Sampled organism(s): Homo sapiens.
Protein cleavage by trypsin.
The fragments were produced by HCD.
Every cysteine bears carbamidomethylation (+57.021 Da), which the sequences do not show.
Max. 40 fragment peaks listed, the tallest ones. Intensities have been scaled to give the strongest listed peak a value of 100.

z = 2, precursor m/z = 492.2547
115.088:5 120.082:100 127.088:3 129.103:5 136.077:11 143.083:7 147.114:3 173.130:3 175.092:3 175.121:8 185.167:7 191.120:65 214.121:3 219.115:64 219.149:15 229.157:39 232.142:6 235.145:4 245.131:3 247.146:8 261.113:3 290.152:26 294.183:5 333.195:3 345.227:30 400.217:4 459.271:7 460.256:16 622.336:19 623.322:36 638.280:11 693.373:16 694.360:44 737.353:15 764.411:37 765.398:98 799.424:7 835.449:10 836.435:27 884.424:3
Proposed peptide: FAAAYN(deam)LGR (prob. 99%)
Modifications: deamidation on N6
Precursor mass error: +7.7 ppm
Explained intensity: 70%
Backbone bonds with an ion: 8 of 8
Protein's organism: Homo sapiens
Measured neutral mass: 982.495 Da
Peak annotations:
m/z 115.088: int(AA-CO)
m/z 120.082: imm. F
m/z 136.077: imm. Y
m/z 143.083: int(AA)
m/z 175.121: y1+
m/z 191.120: a2+
m/z 214.121: int(AAA)
m/z 219.115: b2+
m/z 232.142: y2+
m/z 290.152: b3+
m/z 345.227: y3+
m/z 460.256: y4+
m/z 623.322: y5+
m/z 694.360: y6+
m/z 765.398: y7+
m/z 836.435: y8+